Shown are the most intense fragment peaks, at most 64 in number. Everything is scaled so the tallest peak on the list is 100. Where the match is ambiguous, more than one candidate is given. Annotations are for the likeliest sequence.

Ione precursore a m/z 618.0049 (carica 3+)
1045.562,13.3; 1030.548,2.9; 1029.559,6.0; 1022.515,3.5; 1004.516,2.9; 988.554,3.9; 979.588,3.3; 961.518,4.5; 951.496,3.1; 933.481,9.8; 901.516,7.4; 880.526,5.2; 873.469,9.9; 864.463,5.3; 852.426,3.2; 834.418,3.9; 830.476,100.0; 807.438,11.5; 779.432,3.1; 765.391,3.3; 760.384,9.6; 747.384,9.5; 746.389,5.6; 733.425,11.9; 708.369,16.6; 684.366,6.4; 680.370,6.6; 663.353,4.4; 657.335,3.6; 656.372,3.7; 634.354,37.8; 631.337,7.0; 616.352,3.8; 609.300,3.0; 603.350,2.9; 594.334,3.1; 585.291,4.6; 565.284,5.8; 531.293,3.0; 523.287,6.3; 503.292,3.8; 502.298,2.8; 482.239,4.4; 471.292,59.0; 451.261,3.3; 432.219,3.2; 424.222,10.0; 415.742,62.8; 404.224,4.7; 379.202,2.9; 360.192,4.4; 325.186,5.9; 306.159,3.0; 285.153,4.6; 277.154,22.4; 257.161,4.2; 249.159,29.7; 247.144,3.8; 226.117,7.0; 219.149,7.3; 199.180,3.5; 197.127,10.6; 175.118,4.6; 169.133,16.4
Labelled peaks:
mz,ion
471.292,y4
634.354,y5
733.425,y6
830.476,y7
415.742,y7^2
901.516,y8
451.261,y8^2
988.554,y9
1045.562,y10
277.154,b2
424.222,b3
523.287,b4
594.334,b5
708.369,b7
807.438,b8
864.463,b9
951.496,b10
1022.515,b11
779.432,y16-H2O^2
933.481,b10-H2O
1004.516,b11-H2O
249.159,a2
169.133,internal PV-CO
197.127,internal PV
219.149,internal FV-CO
226.117,internal PQ
247.144,internal FV
285.153,internal VAGG
325.186,internal PQV
360.192,internal PVY
684.366,internal PVYPQV
Possible peptides:
1) YLFVAGGVGSAPVYPQVK, 0.99
Molecular formula: C89H134N20O23 | Calculated mass: 1850.9931 Da | Error: -0.1 ppm | Intensity explained: 76% | Bonds covered: 12 of 17 | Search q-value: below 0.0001 | Neutral mass: 1850.993 Da

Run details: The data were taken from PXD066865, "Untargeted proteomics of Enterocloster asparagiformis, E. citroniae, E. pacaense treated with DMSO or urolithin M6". Sample conditions: material: cell lysate; treatment: vehicle (DMSO); time: 4 h. Peptides were produced with trypsin as the protease. Analysis was carried out on Orbitrap Fusion.